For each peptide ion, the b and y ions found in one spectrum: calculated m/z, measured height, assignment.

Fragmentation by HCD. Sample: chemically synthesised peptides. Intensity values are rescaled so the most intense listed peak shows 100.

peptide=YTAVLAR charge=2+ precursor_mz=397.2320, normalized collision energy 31
175.119 | 19.4 [y1]
229.658 | 0.6 [y4++]
246.156 | 4.9 [y2]
265.118 | 14.3 [b2]
265.176 | 0.2 [y5++]
315.700 | 0.9 [y6++]
336.155 | 2.7 [b3]
359.240 | 23.1 [y3]
458.309 | 28.5 [y4]
529.346 | 100.0 [y5]
548.308 | 1.0 [b5]
630.393 | 46.8 [y6]

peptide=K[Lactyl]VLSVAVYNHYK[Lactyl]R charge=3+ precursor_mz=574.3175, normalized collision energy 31
175.119 | 100.0 [y1]
300.192 | 6.3 [b2]
338.182 | 2.2 [y4++]
375.235 | 2.3 [y2]
413.276 | 3.6 [b3]
500.308 | 0.4 [b4]
526.270 | 1.9 [y7++]
538.298 | 6.1 [y3]
561.788 | 6.4 [y8++]
611.322 | 0.5 [y9++]
654.838 | 3.4 [y10++]
675.357 | 4.8 [y4]
711.380 | 14.9 [y11++]
760.915 | 0.7 [y12++]
769.482 | 0.4 [b7]
789.400 | 3.8 [y5]
952.464 | 8.4 [y6]
1046.588 | 1.0 [b9]
1051.532 | 4.4 [y7]
1122.569 | 6.2 [y8]

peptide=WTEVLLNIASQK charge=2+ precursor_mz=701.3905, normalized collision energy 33
147.113 | 43.0 [y1]
275.171 | 19.2 [y2]
288.134 | 38.5 [b2]
362.203 | 53.0 [y3]
417.177 | 24.3 [b3]
433.241 | 60.1 [y4]
516.245 | 100.0 [b4]
546.325 | 31.9 [y5]
660.367 | 65.3 [y6]
773.452 | 92.9 [y7]
886.536 | 98.1 [y8]
985.604 | 34.6 [y9]
1114.647 | 86.7 [y10]
1215.694 | 40.8 [y11]

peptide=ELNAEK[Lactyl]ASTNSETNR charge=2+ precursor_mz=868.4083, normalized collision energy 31
175.119 | 8.9 [y1]
243.134 | 13.7 [b2]
289.162 | 8.2 [y2]
357.177 | 16.5 [b3]
390.210 | 14.0 [y3]
411.191 | 11.2 [y7++]
428.214 | 14.4 [b4]
454.707 | 1.0 [y8++]
519.252 | 6.3 [y4]
557.257 | 7.7 [b5]
590.284 | 2.3 [y10++]
606.284 | 14.8 [y5]
654.805 | 1.5 [y11++]
690.323 | 1.0 [y12++]
720.327 | 19.7 [y6]
724.331 | 0.8 [b13++]
747.345 | 0.2 [y13++]
757.373 | 5.8 [b6]
803.887 | 1.5 [y14++]
821.375 | 24.6 [y7]
828.410 | 3.1 [b7]
908.407 | 74.1 [y8]
915.442 | 0.9 [b8]
979.444 | 100.0 [y9]
1016.490 | 0.4 [b9]
1130.532 | 0.4 [b10]
1179.560 | 49.4 [y10]
1217.564 | 0.1 [b11]
1308.603 | 24.5 [y11]
1379.640 | 15.9 [y12]
1493.683 | 5.0 [y13]
1561.698 | 0.6 [b14]

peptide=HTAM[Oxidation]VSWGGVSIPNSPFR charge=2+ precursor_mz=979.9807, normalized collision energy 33
175.119 | 14.1 [y1]
239.114 | 100.0 [b2]
310.151 | 20.2 [b3]
419.240 | 15.3 [y3]
457.186 | 29.9 [b4]
506.272 | 8.7 [y4]
556.255 | 15.2 [b5]
620.315 | 4.2 [y5]
643.287 | 5.6 [b6]
702.357 | 1.9 [y13++]
717.368 | 93.4 [y6]
829.366 | 3.0 [b7]
830.452 | 12.2 [y7]
886.388 | 1.8 [b8]
917.484 | 33.1 [y8]
943.409 | 2.5 [b9]
1016.552 | 6.3 [y9]
1042.477 | 2.6 [b10]
1073.574 | 25.0 [y10]
1129.510 | 3.0 [b11]
1130.595 | 84.3 [y11]
1242.594 | 3.9 [b12]
1316.675 | 52.3 [y12]
1403.707 | 93.3 [y13]
1502.775 | 27.4 [y14]
1649.810 | 3.8 [y15]
1720.848 | 6.7 [y16]
1821.895 | 1.4 [y17]

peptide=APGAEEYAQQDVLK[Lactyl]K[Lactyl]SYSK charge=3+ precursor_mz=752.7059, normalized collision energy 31
147.113 | 39.3 [y1]
169.097 | 5.8 [b2]
199.108 | 0.7 [y3++]
226.119 | 17.0 [b3]
234.145 | 28.9 [y2]
297.156 | 13.3 [b4]
397.208 | 19.0 [y3]
426.198 | 31.9 [b5]
442.740 | 15.7 [y6++]
484.240 | 91.9 [y4]
499.282 | 21.5 [y7++]
548.816 | 3.1 [y8++]
555.241 | 27.1 [b6]
684.356 | 78.4 [y5]
718.304 | 48.4 [b7]
789.341 | 41.8 [b8]
884.472 | 75.2 [y6]
917.400 | 48.6 [b9]
930.455 | 2.2 [b16++]
997.556 | 100.0 [y7]
1044.510 | 1.0 [y17++]
1045.458 | 7.2 [b10]
1096.625 | 33.8 [y8]
1160.485 | 35.2 [b11]
1211.652 | 23.8 [y9]
1259.554 | 17.7 [b12]
1339.710 | 2.7 [y10]
1538.806 | 0.7 [y12]
1572.754 | 3.3 [b14]

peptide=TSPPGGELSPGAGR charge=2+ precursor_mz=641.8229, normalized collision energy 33
175.119 | 45.9 [y1]
189.087 | 2.2 [b2]
286.140 | 100.0 [b3]
303.178 | 19.7 [y3]
329.188 | 12.0 [y7++]
383.193 | 11.9 [b4]
497.235 | 4.6 [b6]
997.506 | 58.2 [y11]

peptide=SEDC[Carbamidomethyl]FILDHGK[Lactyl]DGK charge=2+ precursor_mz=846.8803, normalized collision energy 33
147.113 | 44.5 [y1]
204.134 | 53.1 [y2]
217.082 | 79.2 [b2]
319.161 | 22.2 [y3]
332.109 | 40.0 [b3]
519.277 | 15.0 [y4]
576.299 | 60.3 [y5]
713.358 | 80.2 [y6]
828.385 | 74.2 [y7]
941.469 | 100.0 [y8]
1054.553 | 59.8 [y9]
1201.621 | 37.3 [y10]
1546.648 | 24.9 [b13]

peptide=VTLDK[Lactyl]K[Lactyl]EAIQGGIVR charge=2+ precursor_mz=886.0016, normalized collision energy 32
175.119 | 30.9 [y1]
201.123 | 43.3 [b2]
274.187 | 10.8 [y2]
387.271 | 4.5 [y3]
429.234 | 26.0 [b4]
444.293 | 8.1 [y4]
501.314 | 42.9 [y5]
571.819 | 1.7 [b9++]
571.830 | 1.7 [y10++]
629.373 | 72.9 [y6]
671.888 | 11.6 [y11++]
729.402 | 0.6 [y12++]
742.457 | 28.0 [y7]
785.944 | 4.8 [y13++]
813.494 | 47.7 [y8]
942.537 | 100.0 [y9]
958.509 | 2.6 [b7]
1029.546 | 3.3 [b8]
1142.653 | 60.7 [y10]
1327.710 | 1.9 [b11]
1342.769 | 15.1 [y11]
1457.796 | 21.6 [y12]
1570.880 | 3.0 [y13]

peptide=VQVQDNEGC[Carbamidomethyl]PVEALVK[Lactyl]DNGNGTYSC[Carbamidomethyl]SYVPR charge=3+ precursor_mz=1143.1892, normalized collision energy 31
175.119 | 63.7 [y1]
228.134 | 14.8 [b2]
272.172 | 100.0 [y2]
311.171 | 4.3 [y5++]
371.240 | 36.8 [y3]
455.261 | 13.9 [b4]
534.303 | 2.2 [y4]
570.288 | 0.6 [b5]
621.336 | 8.9 [y5]
684.331 | 1.9 [b6]
813.374 | 16.7 [b7]
977.465 | 9.4 [b17++]
1120.018 | 0.9 [b20++]
1189.531 | 2.0 [y10]
1199.053 | 1.2 [b22++]
1226.547 | 1.0 [b11]
1308.097 | 1.5 [y23++]
1355.590 | 1.4 [b12]
1360.595 | 3.8 [y12]
1372.618 | 2.2 [y24++]
1404.116 | 2.6 [b25++]
1429.640 | 1.4 [y25++]
1487.153 | 1.5 [y26++]
1600.717 | 1.3 [y28++]

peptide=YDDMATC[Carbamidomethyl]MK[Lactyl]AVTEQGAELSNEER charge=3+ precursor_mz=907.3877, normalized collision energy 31
175.119 | 28.8 [y1]
217.106 | 0.7 [y3++]
279.098 | 11.4 [b2]
304.162 | 24.4 [y2]
394.124 | 43.5 [b3]
438.707 | 0.7 [y7++]
525.165 | 5.7 [b4]
547.247 | 32.1 [y4]
566.765 | 7.7 [y10++]
594.722 | 2.6 [b9++]
596.202 | 10.5 [b5]
631.286 | 2.1 [y11++]
634.279 | 81.9 [y5]
697.250 | 13.5 [b6]
731.344 | 1.5 [y13++]
747.363 | 63.8 [y6]
766.863 | 0.8 [y14++]
876.406 | 50.9 [y7]
932.441 | 0.3 [y16++]
947.443 | 33.3 [y8]
1004.464 | 100.0 [y9]
1043.942 | 4.5 [b18++]
1132.523 | 38.1 [y10]
1261.566 | 15.9 [y11]
1362.613 | 30.2 [y12]
1461.682 | 7.3 [y13]
1532.719 | 1.0 [y14]
1732.835 | 1.8 [y15]

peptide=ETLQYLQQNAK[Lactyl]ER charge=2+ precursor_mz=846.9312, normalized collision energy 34
175.119 | 32.9 [y1]
231.098 | 11.8 [b2]
304.162 | 9.5 [y2]
344.182 | 3.7 [b3]
472.240 | 14.4 [b4]
473.241 | 100.0 [y7++]
504.278 | 12.9 [y3]
575.315 | 12.7 [y4]
635.304 | 4.6 [b5]
689.358 | 27.9 [y5]
817.416 | 44.6 [y6]
945.475 | 68.6 [y7]
1058.559 | 90.3 [y8]
1221.622 | 86.6 [y9]
1349.681 | 25.4 [y10]
1462.765 | 4.0 [y11]

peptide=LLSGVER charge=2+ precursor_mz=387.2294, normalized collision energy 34
175.119 | 31.6 [y1]
227.175 | 5.1 [b2]
304.162 | 0.7 [y2]
330.687 | 0.2 [y6++]
403.230 | 3.2 [y3]
460.251 | 0.3 [y4]
547.283 | 100.0 [y5]
660.367 | 67.9 [y6]

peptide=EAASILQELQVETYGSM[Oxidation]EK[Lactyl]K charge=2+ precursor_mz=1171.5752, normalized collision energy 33
147.113 | 60.3 [y1]
201.087 | 59.8 [b2]
272.124 | 30.3 [b3]
347.229 | 42.8 [y2]
359.156 | 47.6 [b4]
623.307 | 33.6 [y4]
767.360 | 100.0 [y6]
930.424 | 39.3 [y7]
1031.471 | 56.4 [y8]
1160.514 | 78.7 [y9]
1259.582 | 42.6 [y10]
1387.641 | 46.9 [y11]
1500.725 | 47.2 [y12]
1629.768 | 47.3 [y13]